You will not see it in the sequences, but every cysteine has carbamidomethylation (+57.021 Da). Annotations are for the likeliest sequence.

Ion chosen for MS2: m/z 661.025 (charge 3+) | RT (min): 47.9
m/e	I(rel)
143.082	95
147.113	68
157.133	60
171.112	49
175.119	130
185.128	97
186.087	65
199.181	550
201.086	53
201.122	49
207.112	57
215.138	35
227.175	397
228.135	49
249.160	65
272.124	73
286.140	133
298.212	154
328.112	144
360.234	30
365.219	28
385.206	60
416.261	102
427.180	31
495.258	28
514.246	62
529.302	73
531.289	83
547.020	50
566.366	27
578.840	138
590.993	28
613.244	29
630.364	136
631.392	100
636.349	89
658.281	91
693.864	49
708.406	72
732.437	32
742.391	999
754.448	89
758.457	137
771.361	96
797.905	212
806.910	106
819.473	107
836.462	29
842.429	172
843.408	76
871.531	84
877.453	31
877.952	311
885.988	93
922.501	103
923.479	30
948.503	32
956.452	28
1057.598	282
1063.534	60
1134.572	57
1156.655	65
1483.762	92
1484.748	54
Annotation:
175.119 y1
416.261 y4
531.289 y5
758.457 y7
871.531 y8
1057.598 y10
529.302 y10(2+)
1156.655 y11
578.840 y11(2+)
636.349 y12(2+)
693.864 y13(2+)
1483.762 y14
742.391 y14(2+)
806.910 y15(2+)
842.429 y16(2+)
877.952 y17(2+)
227.175 b2
298.212 b3
797.905 y15-18(2+)
199.181 a2
143.082 internal AA
157.133 internal LA-28
171.112 internal VA
185.128 internal LA
201.086 internal AE
272.124 internal AAE
286.140 internal VGE
328.112 internal PDD
385.206 internal LAAE
427.180 internal PDDV
613.244 internal PDDVGE
Proposed peptide: LLAAEPDDVGELKVDVAAR
Assignment confidence: secure
Modifications: none
Calculated mass: 1980.0528 Da
Matched intensity: 72%
Bonds covered: 13 of 18
Protein match: THIF-type NAD/FAD binding fold domain-containing protein (FRAAL4991, Q0RFV8)
Residues: 242-260
Organism: Frankia alni
Neutral mass: 1980.053 Da

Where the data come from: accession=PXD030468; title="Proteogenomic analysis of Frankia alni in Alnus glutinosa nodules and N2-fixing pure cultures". Species: Frankia alni. The sample: strain: ACN14a. Proteolytic enzyme: trypsin. These spectra were measured on Q Exactive HF.